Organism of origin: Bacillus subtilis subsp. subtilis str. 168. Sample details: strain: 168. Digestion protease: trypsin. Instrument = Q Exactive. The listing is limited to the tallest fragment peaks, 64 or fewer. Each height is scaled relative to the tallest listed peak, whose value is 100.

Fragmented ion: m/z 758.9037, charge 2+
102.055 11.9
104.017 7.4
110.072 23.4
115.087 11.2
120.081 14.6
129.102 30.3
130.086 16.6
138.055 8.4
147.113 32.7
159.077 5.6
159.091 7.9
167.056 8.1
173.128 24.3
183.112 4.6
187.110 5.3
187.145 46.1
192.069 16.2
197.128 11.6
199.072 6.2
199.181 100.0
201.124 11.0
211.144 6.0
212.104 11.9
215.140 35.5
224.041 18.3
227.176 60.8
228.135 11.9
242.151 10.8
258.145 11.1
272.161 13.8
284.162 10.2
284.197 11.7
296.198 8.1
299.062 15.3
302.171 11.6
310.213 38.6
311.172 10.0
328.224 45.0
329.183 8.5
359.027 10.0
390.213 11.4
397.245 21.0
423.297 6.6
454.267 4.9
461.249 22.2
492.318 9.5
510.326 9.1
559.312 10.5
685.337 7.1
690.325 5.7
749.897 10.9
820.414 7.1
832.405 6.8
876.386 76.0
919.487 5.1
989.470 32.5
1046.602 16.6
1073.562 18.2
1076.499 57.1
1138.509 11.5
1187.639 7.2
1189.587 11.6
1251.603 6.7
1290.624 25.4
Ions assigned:
147.113,y1 +K
390.213,y3 +GW
461.249,y4 +A
690.325,y6 +ND
876.386,y8 +GE
989.470,y9 +I
1076.499,y10 +S
1189.587,y11 +L
1290.624,y12 +T
227.176,b2 +LI
328.224,b3 +T
129.102,y1-18
130.086,y1-17
310.213,b3-18
423.297,b4-18
510.326,b5-18
199.181,a2
749.897,p-18^2
173.128,internal LS-28
183.112,internal LS-18
187.145,internal IT-28
197.128,internal IT-18
201.124,internal LS
215.140,internal IT
258.145,internal SIG
284.162,internal TLS-18
302.171,internal TLS
102.055,imm. E
159.091,imm. W
Plausible peptides:
1. LITLSIGENDAGWK | 99%
Formula: C68H109N17O22
Mass error: -0.3 ppm
Bond coverage: 9 of 13
Protein match: Uncharacterized acyl--CoA ligase YtcI (ytcI, C0SPB0)
Protein positions: 137-150
Organism: Bacillus subtilis
Order taken from the database: G7-E8, N9-D10, G12-W13